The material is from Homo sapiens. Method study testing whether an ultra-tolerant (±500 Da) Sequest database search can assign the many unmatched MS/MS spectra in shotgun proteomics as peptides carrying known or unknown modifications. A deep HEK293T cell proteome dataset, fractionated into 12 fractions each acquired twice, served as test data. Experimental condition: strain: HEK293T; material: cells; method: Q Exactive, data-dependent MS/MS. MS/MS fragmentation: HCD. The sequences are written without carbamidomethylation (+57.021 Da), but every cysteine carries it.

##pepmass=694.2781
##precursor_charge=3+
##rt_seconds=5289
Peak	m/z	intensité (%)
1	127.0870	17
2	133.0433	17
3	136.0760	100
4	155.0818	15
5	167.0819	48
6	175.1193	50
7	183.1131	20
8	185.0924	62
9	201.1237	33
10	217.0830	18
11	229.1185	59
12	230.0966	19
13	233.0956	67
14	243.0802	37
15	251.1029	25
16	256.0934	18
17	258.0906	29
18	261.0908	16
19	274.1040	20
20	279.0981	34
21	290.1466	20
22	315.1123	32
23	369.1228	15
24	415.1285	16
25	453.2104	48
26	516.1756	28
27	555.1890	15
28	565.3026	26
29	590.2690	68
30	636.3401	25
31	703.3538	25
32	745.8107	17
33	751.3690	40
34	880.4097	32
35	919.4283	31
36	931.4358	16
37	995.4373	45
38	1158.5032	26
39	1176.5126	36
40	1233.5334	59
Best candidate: EMGDTGPCGPCSEIHYDR (very strong)
Formula: C83H125N25O32S3
Monoisotopic mass: 2079.8085 Da
Intensity explained: 67%
Cleavages seen: 10 of 17
Species: Homo sapiens
Neutral mass: 2079.812 Da
Marked peaks: [(136.0760, "imm Y"), (590.2690, "y4"), (233.0956, "a2"), (1233.5334, "y10"), (175.1193, "y1"), (453.2104, "y3"), (243.0802, "b2-H2O"), (1176.5126, "y9"), (279.0981, "internal YD"), (315.1123, "internal GPC"), (919.4283, "y7"), (258.0906, "internal PC"), (516.1756, "b5-H2O"), (1158.5032, "y9-H2O"), (251.1029, "internal YD-CO"), (703.3538, "y5"), (290.1466, "y2"), (274.1040, "internal GDT"), (230.0966, "internal PC-CO"), (217.0830, "internal DT"), (256.0934, "internal GDT-H2O"), (133.0433, "imm C(cam)"), (127.0870, "internal GP-CO"), (745.8107, "y12²⁺"), (261.0908, "b2"), (415.1285, "b4-H2O"), (155.0818, "internal GP")]